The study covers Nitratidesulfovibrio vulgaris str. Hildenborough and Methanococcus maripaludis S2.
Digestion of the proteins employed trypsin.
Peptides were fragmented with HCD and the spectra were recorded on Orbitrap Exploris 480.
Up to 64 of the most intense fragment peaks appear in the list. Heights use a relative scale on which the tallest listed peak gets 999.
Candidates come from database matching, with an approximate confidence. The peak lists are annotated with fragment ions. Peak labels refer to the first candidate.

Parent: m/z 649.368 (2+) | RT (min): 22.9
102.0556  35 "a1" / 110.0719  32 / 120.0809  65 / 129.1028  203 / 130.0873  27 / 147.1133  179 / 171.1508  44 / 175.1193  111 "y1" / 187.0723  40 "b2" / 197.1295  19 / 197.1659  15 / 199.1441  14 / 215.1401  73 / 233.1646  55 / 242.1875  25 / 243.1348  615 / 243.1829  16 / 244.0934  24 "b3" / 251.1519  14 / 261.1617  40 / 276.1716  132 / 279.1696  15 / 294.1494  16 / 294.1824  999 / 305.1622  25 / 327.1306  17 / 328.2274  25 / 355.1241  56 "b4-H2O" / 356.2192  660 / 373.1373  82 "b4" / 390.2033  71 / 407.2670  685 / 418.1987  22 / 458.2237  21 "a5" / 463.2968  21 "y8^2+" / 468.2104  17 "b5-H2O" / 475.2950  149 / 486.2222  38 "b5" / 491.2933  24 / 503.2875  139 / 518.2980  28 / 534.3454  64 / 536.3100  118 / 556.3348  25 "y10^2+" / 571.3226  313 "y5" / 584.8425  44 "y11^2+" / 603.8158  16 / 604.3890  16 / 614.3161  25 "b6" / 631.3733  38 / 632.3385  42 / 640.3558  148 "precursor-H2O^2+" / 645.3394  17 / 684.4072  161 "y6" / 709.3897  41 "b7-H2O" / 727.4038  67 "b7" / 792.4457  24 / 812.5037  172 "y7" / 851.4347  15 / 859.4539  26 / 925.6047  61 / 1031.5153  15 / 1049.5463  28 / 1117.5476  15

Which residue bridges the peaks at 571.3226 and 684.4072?
The gap comes to 113.0846. The residue that fits is leucine or isoleucine (L/I), residue mass 113.0841.

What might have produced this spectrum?
EGGEIKIPLADR - 90%

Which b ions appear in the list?
b2, b3, b4, b5, b6 and b7.